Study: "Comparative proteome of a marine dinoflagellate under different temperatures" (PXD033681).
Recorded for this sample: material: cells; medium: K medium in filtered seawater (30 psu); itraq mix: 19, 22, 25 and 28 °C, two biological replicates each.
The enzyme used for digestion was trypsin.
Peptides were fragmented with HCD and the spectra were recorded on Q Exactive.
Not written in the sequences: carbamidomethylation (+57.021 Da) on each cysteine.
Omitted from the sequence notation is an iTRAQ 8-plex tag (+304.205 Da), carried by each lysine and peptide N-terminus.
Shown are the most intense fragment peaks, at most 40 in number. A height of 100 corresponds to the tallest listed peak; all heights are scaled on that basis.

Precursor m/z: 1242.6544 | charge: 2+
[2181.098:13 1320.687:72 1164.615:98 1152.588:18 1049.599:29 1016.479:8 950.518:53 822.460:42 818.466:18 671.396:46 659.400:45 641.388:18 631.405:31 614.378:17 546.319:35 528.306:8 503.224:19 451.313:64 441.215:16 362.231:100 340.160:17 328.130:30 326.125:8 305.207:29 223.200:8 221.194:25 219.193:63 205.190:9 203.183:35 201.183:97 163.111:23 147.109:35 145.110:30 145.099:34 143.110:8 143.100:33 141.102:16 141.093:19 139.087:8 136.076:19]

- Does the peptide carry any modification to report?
  Negative.

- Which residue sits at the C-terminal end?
  Lysine, K.

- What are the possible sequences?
  GPSLYQVDPAGNYFGYK (almost certain)

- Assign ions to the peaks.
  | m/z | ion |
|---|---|
| 451.313 | y1 |
| 614.378 | y2 |
| 671.396 | y3 |
| 818.466 | y4 |
| 1152.588 | y7 |
| 1320.687 | y9 |
| 362.231 | b1 |
| 546.319 | b3 |
| 659.400 | b4 |
| 822.460 | b5 |
| 950.518 | b6 |
| 1049.599 | b7 |
| 1164.615 | b8 |
| 528.306 | b3-H2O |
| 641.388 | b4-H2O |
| 631.405 | a4 |
| 340.160 | PAGN internal |
| 503.224 | PAGNY internal |
| 136.076 | immonium Y |